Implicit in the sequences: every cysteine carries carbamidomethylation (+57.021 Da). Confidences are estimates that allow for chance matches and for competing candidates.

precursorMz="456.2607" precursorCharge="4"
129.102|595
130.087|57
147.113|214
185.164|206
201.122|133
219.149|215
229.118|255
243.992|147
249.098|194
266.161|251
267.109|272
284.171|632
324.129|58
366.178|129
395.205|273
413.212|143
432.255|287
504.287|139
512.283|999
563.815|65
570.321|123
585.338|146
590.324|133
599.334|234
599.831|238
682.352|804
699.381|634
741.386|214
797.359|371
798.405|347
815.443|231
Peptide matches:
#1 IVRDEQGKVTAIVEHK	99%
Molecular formula: C79H136N24O25
Calculated mass: 1821.0108 Da
Precursor mass error: +1.6 ppm
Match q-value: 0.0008
Source protein: Bifunctional protein GlmU (glmU, Q88BX6)
Protein positions: 138-153
Residues whose order the peaks leave open: V2-Q6, K8-T10
Peak assignments:
- 147.113: y1
- 284.171: y2
- 413.212: y3
- 512.283: y4
- 570.321: y15+++
- 741.386: b6
- 798.405: b7
- 563.815: b10++
- 599.334: b11++
- 129.102: y1-H2O
- 130.087: y1-NH3
- 266.161: y2-H2O
- 395.205: y3-H2O
- 504.287: b9-H2O++
- 590.324: b11-H2O++
- 185.164: a2
- 201.122: internal VT
- 229.118: internal VE
- 249.098: internal EH-H2O
- 267.109: internal EH
- 366.178: internal VEH
- 599.831: b11++ isotope

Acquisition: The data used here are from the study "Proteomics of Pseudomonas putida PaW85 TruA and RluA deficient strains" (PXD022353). The biological source of the sample is Pseudomonas putida KT2440. Sample details: strain: PaW85 (KT2440 isogenic); material: whole cells; genotype: truA deletion; medium: M9 glucose + casamino acids; time: mid-log phase. Proteolysis was carried out with trypsin. The peptides were measured on LTQ Orbitrap XL.